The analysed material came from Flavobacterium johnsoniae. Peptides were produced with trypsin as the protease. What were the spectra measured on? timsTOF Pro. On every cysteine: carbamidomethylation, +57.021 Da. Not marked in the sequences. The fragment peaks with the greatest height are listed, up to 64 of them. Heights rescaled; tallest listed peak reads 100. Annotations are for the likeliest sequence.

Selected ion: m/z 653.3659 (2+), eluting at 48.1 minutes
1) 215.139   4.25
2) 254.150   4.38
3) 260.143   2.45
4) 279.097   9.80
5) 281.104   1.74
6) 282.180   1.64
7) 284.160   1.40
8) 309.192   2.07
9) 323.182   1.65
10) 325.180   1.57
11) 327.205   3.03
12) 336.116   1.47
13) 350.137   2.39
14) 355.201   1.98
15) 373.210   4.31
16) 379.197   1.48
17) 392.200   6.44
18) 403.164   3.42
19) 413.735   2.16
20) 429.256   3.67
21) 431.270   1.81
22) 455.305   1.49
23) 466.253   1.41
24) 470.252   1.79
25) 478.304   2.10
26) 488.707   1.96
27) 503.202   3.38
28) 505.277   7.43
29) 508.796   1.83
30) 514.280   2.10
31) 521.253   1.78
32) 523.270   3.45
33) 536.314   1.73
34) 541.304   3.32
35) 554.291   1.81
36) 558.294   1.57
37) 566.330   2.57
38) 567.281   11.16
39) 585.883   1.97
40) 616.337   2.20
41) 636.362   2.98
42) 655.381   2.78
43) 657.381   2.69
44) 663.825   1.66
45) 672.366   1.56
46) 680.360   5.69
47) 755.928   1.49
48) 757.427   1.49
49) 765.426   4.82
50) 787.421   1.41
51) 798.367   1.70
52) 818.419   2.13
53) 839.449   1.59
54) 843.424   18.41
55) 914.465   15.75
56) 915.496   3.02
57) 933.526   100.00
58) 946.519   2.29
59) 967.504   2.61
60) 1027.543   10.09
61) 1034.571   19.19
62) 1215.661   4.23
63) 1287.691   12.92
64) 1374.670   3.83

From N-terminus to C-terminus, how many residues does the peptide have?
It contains 12 residues.

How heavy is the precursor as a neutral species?
1304.717 Da, calculated as (m/z − 1.00728) × 2.

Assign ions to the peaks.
{"392.200": "y3+ +NMK", "505.277": "y4+ +I", "765.426": "y6+ +LF", "933.526": "y8+ +PA", "1034.571": "y9+ +T", "373.210": "b4+", "470.252": "b5+ +P", "541.304": "b6+ +A", "260.143": "y2-H2O+", "254.150": "b3-H2O+", "355.201": "b4-H2O+", "636.362": "b7-H2O+", "215.139": "int. LT", "282.180": "int. PAL"}

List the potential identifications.
ASLTPALFINMK [secure, 99%]

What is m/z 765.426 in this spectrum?
It is y6+ at m/z 765.426: the last 6 residues (LFINMK), charge 1+.